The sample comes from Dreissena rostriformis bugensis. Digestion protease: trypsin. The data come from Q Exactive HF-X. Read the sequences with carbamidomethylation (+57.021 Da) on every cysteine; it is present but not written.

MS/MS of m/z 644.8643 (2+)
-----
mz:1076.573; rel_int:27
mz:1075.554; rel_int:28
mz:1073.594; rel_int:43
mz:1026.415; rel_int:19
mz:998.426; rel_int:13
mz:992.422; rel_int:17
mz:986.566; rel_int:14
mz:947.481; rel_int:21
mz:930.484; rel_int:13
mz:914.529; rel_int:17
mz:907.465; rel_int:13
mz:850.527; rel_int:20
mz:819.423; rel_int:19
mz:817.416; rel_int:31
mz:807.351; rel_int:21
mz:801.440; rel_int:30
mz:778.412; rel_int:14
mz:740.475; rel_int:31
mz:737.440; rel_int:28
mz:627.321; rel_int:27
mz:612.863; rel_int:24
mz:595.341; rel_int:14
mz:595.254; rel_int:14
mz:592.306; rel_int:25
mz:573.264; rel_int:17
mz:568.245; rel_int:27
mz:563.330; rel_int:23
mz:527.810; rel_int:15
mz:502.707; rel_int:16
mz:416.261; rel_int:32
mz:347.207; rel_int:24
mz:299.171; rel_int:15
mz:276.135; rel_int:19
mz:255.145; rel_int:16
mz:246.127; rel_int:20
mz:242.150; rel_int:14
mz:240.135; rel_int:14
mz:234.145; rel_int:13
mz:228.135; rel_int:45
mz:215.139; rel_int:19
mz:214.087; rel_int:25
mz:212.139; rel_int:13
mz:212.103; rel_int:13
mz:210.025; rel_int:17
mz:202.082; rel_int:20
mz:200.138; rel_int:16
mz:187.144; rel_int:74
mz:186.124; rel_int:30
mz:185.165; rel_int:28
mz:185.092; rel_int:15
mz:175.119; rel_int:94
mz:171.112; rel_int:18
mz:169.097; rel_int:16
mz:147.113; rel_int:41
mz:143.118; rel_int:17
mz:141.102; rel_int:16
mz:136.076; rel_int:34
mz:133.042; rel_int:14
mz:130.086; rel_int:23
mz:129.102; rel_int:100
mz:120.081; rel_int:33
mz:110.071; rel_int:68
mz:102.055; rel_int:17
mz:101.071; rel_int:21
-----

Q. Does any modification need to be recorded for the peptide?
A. Yes. What should be reported: oxidation on M9.

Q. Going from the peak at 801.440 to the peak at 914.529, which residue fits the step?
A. With a residue mass of 113.084, leucine or isoleucine (L/I) matches the gap of 113.089.

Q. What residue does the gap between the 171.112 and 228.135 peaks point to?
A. The peaks are 57.023 apart, matching glycine (G) with residue mass 57.021.

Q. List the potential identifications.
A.
- VAGFLTHLM[Oxidation]KR: very high

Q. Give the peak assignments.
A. 110.071 Imm-H | 120.081 Imm-F | 143.118 a2 | 171.112 b2 | 175.119 y1 | 200.138 a3 | 228.135 b3 | 276.135 internal AGF | 563.330 y4 | 612.863 parent-CH4SO^2+ | 737.440 y6-CH4SO | 801.440 y6 | 850.527 y7-CH4SO | 914.529 y7

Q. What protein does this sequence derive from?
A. Small ribosomal subunit protein eS17 (DPMN_113043, A0A9D4QQB1, Dreissena polymorpha), residues 50 to 60.

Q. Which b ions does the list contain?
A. b2 and b3.

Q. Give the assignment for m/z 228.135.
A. The peak at m/z 228.135 belongs to b3, i.e. the first 3 residues (VAG), charge 1+.